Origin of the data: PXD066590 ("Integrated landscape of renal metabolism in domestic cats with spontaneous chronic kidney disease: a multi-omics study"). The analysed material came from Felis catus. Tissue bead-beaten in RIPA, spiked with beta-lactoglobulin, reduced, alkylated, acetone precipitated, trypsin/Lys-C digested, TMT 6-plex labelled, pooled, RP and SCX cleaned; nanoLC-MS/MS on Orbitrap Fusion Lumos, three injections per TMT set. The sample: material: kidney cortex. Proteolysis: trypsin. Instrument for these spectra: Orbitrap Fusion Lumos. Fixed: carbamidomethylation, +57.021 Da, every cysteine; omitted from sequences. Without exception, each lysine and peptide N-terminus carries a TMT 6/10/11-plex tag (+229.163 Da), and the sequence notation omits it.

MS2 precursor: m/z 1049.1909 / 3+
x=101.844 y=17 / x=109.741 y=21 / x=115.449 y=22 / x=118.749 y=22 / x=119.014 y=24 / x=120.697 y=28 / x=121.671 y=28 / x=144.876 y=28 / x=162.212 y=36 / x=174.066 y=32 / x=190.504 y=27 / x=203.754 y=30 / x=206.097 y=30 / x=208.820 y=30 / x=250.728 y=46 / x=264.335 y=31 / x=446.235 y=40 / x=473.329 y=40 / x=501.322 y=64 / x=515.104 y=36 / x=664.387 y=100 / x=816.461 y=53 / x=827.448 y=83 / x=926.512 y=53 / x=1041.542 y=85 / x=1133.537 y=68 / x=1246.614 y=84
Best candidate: SALYYVDLTGGQCELLSDDSLAVSSPR 0.90
Molecular formula: C133[13C]4H218N33[15N]O48S
Monoisotopic mass: 3144.5488 Da
Intensity explained: 58%
Bond coverage: 9 of 26
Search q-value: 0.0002
Species: Felis catus
Observed mass: 3144.551 Da
Order taken from the database: S1-L3, L8-L15, S17-D19, S20-V23, S24-R27
Interpreted peaks: y4 at 446.24; a3 at 473.33; b3 at 501.32; b4 at 664.39; y8 at 816.46; b5 at 827.45; b6 at 926.51; b7 at 1041.54; y11 at 1133.54; y12 at 1246.61